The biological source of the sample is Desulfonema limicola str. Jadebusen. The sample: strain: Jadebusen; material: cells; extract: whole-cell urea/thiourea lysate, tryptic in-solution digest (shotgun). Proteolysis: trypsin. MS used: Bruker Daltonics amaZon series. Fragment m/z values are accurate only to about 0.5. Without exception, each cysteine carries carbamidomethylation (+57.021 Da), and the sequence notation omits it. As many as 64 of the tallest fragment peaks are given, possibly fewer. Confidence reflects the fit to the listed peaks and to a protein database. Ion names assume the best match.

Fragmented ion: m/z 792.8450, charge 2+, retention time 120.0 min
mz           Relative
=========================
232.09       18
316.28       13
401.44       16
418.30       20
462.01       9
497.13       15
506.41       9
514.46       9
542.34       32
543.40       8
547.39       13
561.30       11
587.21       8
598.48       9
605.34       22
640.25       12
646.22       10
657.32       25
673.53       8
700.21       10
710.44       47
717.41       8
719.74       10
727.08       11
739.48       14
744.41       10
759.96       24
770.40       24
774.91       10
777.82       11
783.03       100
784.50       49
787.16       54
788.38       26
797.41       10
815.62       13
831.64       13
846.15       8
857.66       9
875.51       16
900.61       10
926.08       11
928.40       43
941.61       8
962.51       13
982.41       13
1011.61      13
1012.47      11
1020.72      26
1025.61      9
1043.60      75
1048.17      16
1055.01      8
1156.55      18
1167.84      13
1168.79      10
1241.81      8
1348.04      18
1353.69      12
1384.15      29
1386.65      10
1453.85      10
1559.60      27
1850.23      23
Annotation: y2 +GR at 232.09, y4 +DA at 418.30, y5 +E at 547.39, y6 +Y at 710.44, y7 +S at 797.41, y8 +M at 928.40, y9 +D at 1043.60, y10 +L at 1156.55, b3 +LSD at 316.28, b5 +LL at 542.34, b6 +D at 657.32, b8 +MS at 875.51, b12 at 1353.69, b7-18 at 770.40, a5 at 514.46, b5 M+1 at 543.40
Shortlist:
1. LSDLLDMSYEDAGR: 0.99
Modifications: none; Precursor error: -24.1 ppm; Share of listed intensity explained: 33%; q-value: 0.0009; Neutral mass: 1583.675 Da; Residues whose order the peaks leave open: L1-D3, D11-A12, G13-R14